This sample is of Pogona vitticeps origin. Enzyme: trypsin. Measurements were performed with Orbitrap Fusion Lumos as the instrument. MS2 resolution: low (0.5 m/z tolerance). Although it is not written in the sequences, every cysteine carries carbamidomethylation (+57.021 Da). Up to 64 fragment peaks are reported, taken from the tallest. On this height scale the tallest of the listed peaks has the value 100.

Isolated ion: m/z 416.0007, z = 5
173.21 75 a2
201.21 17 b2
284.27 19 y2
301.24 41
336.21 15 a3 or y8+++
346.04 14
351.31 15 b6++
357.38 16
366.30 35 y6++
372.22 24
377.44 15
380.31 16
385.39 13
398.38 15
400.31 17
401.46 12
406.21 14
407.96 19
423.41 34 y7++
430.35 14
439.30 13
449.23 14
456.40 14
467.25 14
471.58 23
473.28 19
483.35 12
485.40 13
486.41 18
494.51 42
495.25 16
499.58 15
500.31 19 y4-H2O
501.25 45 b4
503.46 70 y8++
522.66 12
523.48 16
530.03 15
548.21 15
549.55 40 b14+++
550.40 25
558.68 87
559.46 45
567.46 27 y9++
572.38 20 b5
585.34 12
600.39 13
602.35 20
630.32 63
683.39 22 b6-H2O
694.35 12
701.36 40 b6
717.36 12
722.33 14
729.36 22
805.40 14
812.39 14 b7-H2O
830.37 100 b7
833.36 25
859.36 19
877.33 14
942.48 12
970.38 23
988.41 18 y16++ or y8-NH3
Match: TVYHAEEIQCNGRSFHK [almost certain, 99%]
Modified residues: only the fixed ones
Elemental formula: C89H134N28O28S
Calculated mass: 2074.9643 Da
Matched intensity: 40%
Bond coverage: 11 of 16
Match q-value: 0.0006
From protein: Cysteine and glycine-rich protein 3 (CSRP3, A0A6J0SQ70)
Residues: 16-32
Neutral mass: 2074.967 Da
Stretches of unproven order: T1-V2, Y3-H4, G12-S14, H16-K17